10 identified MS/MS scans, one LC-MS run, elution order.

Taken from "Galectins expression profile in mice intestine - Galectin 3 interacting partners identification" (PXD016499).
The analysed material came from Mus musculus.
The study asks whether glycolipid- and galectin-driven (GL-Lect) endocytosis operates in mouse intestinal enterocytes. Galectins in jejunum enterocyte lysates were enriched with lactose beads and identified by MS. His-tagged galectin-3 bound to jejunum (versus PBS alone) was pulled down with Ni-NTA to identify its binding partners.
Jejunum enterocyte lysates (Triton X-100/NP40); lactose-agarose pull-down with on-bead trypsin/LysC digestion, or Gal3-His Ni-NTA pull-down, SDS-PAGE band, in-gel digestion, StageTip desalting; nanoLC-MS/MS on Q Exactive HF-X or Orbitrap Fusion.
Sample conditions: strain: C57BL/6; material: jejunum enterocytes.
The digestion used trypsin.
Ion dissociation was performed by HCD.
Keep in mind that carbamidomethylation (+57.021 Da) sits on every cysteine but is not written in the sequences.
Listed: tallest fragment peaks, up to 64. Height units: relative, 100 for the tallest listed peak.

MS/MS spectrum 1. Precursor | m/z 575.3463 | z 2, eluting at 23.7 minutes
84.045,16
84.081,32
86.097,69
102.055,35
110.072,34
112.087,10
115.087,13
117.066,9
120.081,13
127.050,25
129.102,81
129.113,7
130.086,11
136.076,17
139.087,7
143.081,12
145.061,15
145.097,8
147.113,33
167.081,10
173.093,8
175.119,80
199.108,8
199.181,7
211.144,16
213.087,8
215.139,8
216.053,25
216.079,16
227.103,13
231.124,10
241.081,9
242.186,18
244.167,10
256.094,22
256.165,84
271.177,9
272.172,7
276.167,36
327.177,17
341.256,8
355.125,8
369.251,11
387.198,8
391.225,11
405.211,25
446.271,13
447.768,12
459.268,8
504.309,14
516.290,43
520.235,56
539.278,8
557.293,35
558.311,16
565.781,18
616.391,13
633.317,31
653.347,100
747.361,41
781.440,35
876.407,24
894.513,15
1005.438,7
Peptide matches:
  AALLKHGLGNR | near certain
Molecular formula: C50H88N18O13
Error: +0.2 ppm
Backbone bonds with an ion: 7 of 10
Protein: Delta-aminolevulinic acid dehydratase (Alad, P10518)
Stretches of unproven order: L8-N10
Peak annotations:
imm. K-17	84.081
imm. L/I	86.097
imm. H	110.072
imm. R-17	112.087
a2	115.087
imm. R	129.113
b2	143.081
y1	175.119
b3	256.165
y6(2+)	327.177
a4	341.256
b4	369.251
y7(2+)	391.225
y8(2+)	447.768
y4	459.268
y9(2+)	504.309
y5	516.290
b6-18	616.391
y6	653.347
y7	781.440

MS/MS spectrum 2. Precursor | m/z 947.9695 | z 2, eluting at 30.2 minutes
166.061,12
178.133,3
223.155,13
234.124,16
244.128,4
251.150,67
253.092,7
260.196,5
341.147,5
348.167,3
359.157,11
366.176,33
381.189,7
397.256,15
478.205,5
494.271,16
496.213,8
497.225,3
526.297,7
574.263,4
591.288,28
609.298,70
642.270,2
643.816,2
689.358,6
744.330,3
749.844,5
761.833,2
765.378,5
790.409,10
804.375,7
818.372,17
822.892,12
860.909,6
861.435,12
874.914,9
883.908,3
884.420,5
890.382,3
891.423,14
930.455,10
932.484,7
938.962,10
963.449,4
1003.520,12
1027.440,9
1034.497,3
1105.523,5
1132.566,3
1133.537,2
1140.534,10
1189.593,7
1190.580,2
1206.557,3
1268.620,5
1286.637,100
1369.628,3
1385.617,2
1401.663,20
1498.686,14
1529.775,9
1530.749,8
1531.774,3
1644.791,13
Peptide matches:
  LHDKDPGEAAATYEHIK | near certain
Molecular formula: C83H127N23O28
Error: +1.2 ppm
Backbone bonds with an ion: 16 of 16
Protein: Dehydrogenase/reductase SDR family member 11 (Dhrs11, Q3U0B3)
Stretches of unproven order: none
Peak annotations:
a2	223.155
DK internal	244.128
b2	251.150
HD internal	253.092
y2	260.196
b3-18	348.167
DKD internal	359.157
b3	366.176
HDK internal	381.189
y3	397.256
b4	494.271
HDKD internal	496.213
y4	526.297
b5-18	591.288
b5	609.298
y12(2+)	643.816
y5	689.358
b14(2+)	749.844
y14(2+)	765.378
y6	790.409
b15(2+)	818.372
y15(2+)	822.892
y7	861.435
b16(2+)	874.914
y16(2+)	891.423
y8	932.484
p-18(2+)	938.962
b9	963.449
y9	1003.520
b10	1034.497
b11	1105.523
y10	1132.566
y11	1189.593
b12	1206.557
y12-18	1268.620
y12	1286.637
b13	1369.628
y13	1401.663
b14	1498.686
y14	1529.775
y15	1644.791

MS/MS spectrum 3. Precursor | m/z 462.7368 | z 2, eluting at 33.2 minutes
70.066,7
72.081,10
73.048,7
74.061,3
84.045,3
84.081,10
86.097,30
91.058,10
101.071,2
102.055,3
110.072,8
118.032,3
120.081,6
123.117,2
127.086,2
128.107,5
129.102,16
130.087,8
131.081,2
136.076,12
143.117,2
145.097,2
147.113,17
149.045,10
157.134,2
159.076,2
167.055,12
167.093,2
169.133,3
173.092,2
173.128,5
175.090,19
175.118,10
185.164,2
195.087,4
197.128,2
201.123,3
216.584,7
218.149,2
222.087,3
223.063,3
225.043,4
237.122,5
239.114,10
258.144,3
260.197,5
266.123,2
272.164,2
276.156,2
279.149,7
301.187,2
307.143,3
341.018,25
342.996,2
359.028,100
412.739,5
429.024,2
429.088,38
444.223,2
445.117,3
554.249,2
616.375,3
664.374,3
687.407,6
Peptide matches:
  TGLVYDEK | near certain
Molecular formula: C41H65N9O15
Error: -1.0 ppm
Backbone bonds with an ion: 5 of 7
Protein: Protein deacetylase HDAC6 (Hdac6, Q9Z2V5)
Stretches of unproven order: T1-G2, Y5-D6
Peak annotations:
imm. V	72.081
a1	74.061
imm. E-18	84.045
imm. K-17	84.081
imm. L/I	86.097
imm. E	102.055
y1-18	129.102
y1-17	130.087
a2	131.081
imm. Y	136.076
y1	147.113
b2	159.076
y2-18	258.144
b3	272.164
y2	276.156
y4	554.249

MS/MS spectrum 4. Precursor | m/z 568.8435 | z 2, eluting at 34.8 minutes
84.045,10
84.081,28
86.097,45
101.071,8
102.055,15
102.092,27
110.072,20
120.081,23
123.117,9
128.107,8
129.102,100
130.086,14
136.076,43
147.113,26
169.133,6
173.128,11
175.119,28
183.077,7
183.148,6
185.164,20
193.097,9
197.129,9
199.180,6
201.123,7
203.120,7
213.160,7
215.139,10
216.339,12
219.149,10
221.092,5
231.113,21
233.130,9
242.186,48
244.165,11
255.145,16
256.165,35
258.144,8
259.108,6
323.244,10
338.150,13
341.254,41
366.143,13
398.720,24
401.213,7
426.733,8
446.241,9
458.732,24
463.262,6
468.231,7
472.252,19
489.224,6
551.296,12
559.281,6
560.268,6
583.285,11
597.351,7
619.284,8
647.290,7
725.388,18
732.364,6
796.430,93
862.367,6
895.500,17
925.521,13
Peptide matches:
  LKVPAVQPER | very likely
Molecular formula: C51H89N15O14
Error: +1.0 ppm
Backbone bonds with an ion: 4 of 9
Protein: Ubiquitin-like modifier-activating enzyme 7 (Uba7, Q9DBK7)
Stretches of unproven order: L1-K2, P4-Q7, P8-E9
Peak annotations:
imm. E-18	84.045
imm. K-17	84.081
imm. L/I	86.097
imm. Q	101.071
imm. E	102.055
y1	175.119
b2	242.186
b3-18	323.244
b3	341.254
y7(2+)	398.720
y3	401.213
y7	796.430
y8	895.500

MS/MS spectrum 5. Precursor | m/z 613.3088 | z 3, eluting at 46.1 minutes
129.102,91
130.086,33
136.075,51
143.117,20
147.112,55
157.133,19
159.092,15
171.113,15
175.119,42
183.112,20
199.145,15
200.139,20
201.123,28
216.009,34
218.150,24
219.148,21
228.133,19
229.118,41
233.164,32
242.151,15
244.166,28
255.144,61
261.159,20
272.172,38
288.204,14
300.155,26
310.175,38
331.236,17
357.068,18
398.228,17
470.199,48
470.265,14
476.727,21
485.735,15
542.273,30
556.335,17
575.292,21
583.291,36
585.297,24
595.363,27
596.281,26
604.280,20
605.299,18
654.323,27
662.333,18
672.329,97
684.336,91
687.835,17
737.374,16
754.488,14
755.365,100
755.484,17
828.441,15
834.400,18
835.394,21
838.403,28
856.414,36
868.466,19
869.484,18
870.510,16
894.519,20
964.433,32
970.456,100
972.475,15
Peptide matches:
  AVREESPSNLATLCYK | near certain
Molecular formula: C78H128N22O27S
Error: +0.3 ppm
Backbone bonds with an ion: 10 of 15
Protein: Protein HID1 (Hid1, Q8R1F6)
Stretches of unproven order: A1-V2, R3-E5, P7-S8, L13-C14
Peak annotations:
y1-18	129.102
y1-17	130.086
imm. Y	136.075
a2	143.117
y1	147.112
b2	171.113
NL-28 internal	200.139
NL internal	228.133
y2	310.175
b9-18(2+)	476.727
b9(2+)	485.735
b10(2+)	542.273
y4	583.291
b5	585.297
b6-18	654.323
b6	672.329
y5	684.336
y6	755.365
y14(2+)	834.400
b8-18	838.403
b8	856.414
y7	868.466
b9	970.456

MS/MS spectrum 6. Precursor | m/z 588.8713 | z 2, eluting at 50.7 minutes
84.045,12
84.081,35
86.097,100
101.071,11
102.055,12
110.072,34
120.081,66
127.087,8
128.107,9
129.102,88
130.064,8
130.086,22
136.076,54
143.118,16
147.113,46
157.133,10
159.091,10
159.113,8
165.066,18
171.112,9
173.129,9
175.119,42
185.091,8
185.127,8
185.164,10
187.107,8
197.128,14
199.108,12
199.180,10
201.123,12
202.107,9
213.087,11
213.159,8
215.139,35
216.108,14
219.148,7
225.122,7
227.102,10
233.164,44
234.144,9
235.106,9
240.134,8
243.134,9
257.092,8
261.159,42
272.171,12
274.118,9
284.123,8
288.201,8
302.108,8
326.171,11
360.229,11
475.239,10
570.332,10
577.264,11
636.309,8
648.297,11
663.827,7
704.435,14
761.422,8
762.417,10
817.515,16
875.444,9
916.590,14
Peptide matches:
  LFVLLQTSKK | very likely
Molecular formula: C56H97N13O14
Error: +0.2 ppm
Backbone bonds with an ion: 4 of 9
Protein: Ubiquitin carboxyl-terminal hydrolase 47 (Usp47, Q8BY87)
Stretches of unproven order: L1-F2, L5-K9
Peak annotations:
imm. Q-17	84.045
imm. K-17	84.081
imm. L/I	86.097
imm. Q	101.071
imm. F	120.081
y1-18	129.102
y1-17	130.086
y1	147.113
a2	233.164
b2	261.159
b3	360.229
y6	704.435
y7	817.515
y8	916.590

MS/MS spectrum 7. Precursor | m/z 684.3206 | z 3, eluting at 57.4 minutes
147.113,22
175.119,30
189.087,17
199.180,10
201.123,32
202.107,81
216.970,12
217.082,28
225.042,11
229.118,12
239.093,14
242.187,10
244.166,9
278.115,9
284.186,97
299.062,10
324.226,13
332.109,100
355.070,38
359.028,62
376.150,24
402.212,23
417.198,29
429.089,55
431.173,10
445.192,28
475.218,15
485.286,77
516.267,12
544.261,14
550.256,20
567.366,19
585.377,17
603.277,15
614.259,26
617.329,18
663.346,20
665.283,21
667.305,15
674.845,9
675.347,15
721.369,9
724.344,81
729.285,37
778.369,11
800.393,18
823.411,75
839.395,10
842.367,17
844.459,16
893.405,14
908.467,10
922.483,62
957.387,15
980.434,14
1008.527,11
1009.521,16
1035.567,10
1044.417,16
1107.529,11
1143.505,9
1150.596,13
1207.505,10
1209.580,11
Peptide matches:
  KIPYDVQYSDIDYM(ox)ER | very likely
Molecular formula: C91H135N21O31S
Error: +2.2 ppm
Backbone bonds with an ion: 9 of 15
Protein: Sucrase-isomaltase, intestinal (Mgam, A0A571BF69)
Stretches of unproven order: K1-I2, P3-D5, V6-Q7, Y13-E15
Peak annotations:
y1	175.119
b2	242.187
y4	614.259
b5	617.329
y5	729.285
y6-64	778.369
y6	842.367
b7	844.459
y7-64	893.405
y7	957.387
y8-64	980.434
y8	1044.417
y9	1207.505
b10	1209.580

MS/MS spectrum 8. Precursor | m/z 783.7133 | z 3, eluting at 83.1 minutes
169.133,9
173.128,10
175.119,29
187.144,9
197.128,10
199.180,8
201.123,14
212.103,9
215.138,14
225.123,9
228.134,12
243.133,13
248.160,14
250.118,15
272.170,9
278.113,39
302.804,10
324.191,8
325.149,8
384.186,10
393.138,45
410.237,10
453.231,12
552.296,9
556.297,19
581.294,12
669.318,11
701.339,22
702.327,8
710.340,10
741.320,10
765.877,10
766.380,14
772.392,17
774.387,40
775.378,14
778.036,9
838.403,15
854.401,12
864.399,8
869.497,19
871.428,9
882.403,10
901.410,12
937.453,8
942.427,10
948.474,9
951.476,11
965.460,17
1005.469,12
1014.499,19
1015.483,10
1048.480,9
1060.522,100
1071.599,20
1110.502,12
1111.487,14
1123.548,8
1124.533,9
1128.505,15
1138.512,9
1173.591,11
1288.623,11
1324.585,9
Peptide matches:
  KSLEQWVTEEAGHLCDAFTK | very likely
Molecular formula: C103H157N27O34S
Error: +3.1 ppm
Backbone bonds with an ion: 8 of 19
Protein: Cytochrome P450 2D26 (Cyp2d26, Q8CIM7)
Stretches of unproven order: K1-Q5, V7-A11, G12-H13, A17-F18, T19-K20
Peak annotations:
y4-17(2+)	225.123
y2	248.160
y5	581.294
y6	741.320
b6	772.392
p-17(3+)	778.036
y7	854.401
y15(2+)	882.403
b16(2+)	942.427
y9	1048.480

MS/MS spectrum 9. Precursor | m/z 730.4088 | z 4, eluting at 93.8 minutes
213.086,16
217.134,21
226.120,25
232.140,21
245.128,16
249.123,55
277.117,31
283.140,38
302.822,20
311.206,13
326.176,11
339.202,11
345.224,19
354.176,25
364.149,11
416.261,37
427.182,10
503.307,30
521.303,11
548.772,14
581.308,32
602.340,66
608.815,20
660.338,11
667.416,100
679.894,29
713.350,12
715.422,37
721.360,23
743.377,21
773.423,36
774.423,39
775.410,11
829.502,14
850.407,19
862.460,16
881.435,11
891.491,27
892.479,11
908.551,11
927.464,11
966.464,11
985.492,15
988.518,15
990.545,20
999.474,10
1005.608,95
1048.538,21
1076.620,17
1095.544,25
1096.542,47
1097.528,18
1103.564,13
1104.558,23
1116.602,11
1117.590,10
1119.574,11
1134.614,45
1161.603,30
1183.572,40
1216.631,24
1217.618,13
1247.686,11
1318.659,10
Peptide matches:
  GPPPSGIATLVSGIAGGGAPGQAPGALPGPGLVK | very likely
Molecular formula: C131H216N36O39
Error: +1.2 ppm
Backbone bonds with an ion: 9 of 33
Protein: Dynactin subunit 1 (Dctn1, E9Q586)
Stretches of unproven order: G1-L10, S12-G13, A15-G18, P20-A23, G25-L27, P28-K34
Peak annotations:
GAP internal	226.120
PGQ internal	283.140
PGAL internal	339.202
APGQ internal	354.176
y11(2+)	503.307
y7	667.416
y15(2+)	679.894
y16(2+)	715.422
b10	891.491
y10	908.551
b11	990.545
y11	1005.608
b13-18	1116.602
b13	1134.614
b14	1247.686

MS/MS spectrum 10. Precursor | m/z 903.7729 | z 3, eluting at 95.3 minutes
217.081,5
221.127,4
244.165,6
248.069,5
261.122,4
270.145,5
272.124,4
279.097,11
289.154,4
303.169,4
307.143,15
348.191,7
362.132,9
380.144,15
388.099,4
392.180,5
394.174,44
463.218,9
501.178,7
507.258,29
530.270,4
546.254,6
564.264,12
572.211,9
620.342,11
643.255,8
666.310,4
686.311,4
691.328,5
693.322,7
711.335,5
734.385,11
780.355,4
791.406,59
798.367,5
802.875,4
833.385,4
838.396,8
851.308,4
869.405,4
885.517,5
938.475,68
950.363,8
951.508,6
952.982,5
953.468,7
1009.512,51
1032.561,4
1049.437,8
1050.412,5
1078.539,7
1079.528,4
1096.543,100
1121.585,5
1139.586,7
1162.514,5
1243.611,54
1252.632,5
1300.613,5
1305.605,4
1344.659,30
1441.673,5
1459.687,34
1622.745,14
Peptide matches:
  GVDCPYLATYVDWHFLLESQAPK | very likely
Molecular formula: C126H181N29O36S
Error: +0.9 ppm
Backbone bonds with an ion: 7 of 22
Protein: Amine oxidase [copper-containing] 3 (Aoc3, O70423)
Stretches of unproven order: G1-D3, P5-Y6, A8-H14, L16-A21, P22-K23
Peak annotations:
y2	244.165
b3	272.124
y8	885.517
y16(2+)	952.982
y17(2+)	1009.512
y9	1032.561
y19(2+)	1139.586